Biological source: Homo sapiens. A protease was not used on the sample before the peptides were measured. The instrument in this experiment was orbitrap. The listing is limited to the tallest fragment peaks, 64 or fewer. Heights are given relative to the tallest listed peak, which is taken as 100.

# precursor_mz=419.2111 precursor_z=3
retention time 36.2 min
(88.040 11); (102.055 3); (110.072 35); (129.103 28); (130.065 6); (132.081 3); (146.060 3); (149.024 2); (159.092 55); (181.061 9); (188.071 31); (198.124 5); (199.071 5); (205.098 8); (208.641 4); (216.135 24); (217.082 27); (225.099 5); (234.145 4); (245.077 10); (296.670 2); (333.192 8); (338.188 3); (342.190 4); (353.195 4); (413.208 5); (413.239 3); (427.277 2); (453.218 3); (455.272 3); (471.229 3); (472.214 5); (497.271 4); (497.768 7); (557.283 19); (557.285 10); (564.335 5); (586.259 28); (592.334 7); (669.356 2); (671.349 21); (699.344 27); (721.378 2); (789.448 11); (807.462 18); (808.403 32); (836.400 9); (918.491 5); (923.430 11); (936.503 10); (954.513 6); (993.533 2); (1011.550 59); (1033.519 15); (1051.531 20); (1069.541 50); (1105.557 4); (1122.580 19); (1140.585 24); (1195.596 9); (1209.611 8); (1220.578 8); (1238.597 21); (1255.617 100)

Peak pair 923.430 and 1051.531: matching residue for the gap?
The step is 128.101; lysine (K) has residue mass 128.095 and matches it.

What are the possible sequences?
DEARNLHSKW
Conf.: near certain

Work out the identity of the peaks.
88.040  a1+
102.055  imm(E)
110.072  imm(H)
159.092  imm(W)
198.124  internal SK-H2O
205.098  y1+
216.135  internal SK
217.082  a2+
225.099  internal HS
245.077  b2+
333.192  y2+
342.190  internal ARN
353.195  internal HSK
413.208  p-H2O+++
453.218  b8-H2O++
455.272  internal ARNL
471.229  internal EARN
472.214  b4+
497.271  y8-H2O++
497.768  y8-NH3++
557.283  y4+
586.259  b5+
671.349  a6+
699.344  b6+
808.403  a7+
836.400  b7+
923.430  b8+
993.533  y8-H2O+
1011.550  y8+
1033.519  b9-H2O+
1051.531  b9+
1122.580  y9-H2O+
1140.585  y9+
1255.617  p+

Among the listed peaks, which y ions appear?
y1, y2, y4, y8 and y9.

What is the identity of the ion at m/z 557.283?
The ion y4+ accounts for m/z 557.283: the last 4 residues (HSKW), charge 1+.

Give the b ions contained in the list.
b2, b4, b5, b6, b7, b8 and b9.

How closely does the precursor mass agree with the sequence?
The error is +0.7 ppm relative to the theoretical m/z of 419.2108.